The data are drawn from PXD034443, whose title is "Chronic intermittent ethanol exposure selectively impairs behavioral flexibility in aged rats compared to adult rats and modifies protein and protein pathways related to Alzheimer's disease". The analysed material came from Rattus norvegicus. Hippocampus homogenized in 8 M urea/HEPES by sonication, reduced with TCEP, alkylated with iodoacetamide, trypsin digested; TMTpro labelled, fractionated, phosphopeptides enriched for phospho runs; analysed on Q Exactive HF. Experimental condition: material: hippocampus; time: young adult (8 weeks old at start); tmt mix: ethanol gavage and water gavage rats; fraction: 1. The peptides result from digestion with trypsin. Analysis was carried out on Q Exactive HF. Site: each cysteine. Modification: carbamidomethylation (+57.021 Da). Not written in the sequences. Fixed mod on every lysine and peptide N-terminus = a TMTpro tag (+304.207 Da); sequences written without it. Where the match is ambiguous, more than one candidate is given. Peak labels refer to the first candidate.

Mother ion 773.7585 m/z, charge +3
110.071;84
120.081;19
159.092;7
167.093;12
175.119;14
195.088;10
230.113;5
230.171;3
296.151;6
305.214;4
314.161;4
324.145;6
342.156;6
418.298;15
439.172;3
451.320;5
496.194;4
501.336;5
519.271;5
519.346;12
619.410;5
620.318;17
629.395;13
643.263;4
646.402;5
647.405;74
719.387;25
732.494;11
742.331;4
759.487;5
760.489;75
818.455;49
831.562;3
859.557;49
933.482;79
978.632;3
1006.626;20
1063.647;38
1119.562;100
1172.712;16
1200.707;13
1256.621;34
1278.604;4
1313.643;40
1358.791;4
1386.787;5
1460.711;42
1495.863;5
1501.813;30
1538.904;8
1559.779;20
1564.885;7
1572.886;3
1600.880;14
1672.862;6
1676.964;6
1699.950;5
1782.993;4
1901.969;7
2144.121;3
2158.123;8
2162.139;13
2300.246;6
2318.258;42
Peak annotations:
- y1 +R, 175.119
- y4 +CLA, 519.271
- y5 +T, 620.318
- y6 +V, 719.387
- y7 +V, 818.455
- y8 +D, 933.482
- y9 +W, 1119.562
- y10 +H, 1256.621
- y11 +G, 1313.643
- y12 +F, 1460.711
- y13 +V, 1559.779
- y14 +I, 1672.862
- y16 +TQ, 1901.969
- b1 +L, 418.298
- b2 +T, 519.346
- b3 +Q, 647.405
- b4 +I, 760.489
- b5 +V, 859.557
- b6 +F, 1006.626
- b7 +G, 1063.647
- b8 +H, 1200.707
- b9 +W, 1386.787
- b10 +D, 1501.813
- b11 +V, 1600.880
- b12 +V, 1699.950
- b2-H2O, 501.336
- b3-H2O, 629.395
- b13-H2O, 1782.993
- a3, 619.410
- a4, 732.494
- a5, 831.562
- a6, 978.632
- a8, 1172.712
- a9, 1358.791
- a11, 1572.886
- int GH-CO, 167.093
- int GH, 195.088
- int TQ, 230.113
- int HW-CO, 296.151
- int HW, 324.145
- int FGH, 342.156
- int HWD, 439.172
- int GHWD, 496.194
- imm H, 110.071
- imm F, 120.081
- imm W, 159.092
- cleaved tag, 305.214
Candidate peptides:
1) LTQIVFGHWDVVTCLAR: 99%
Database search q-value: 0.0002 | Source protein: Neurobeachin (Nbea, A0A8I6AP41) | Protein positions: 2722-2738 | Taxon: Rattus norvegicus | Precursor neutral mass: 2318.254 Da | Order not shown by the fragments: C14-A16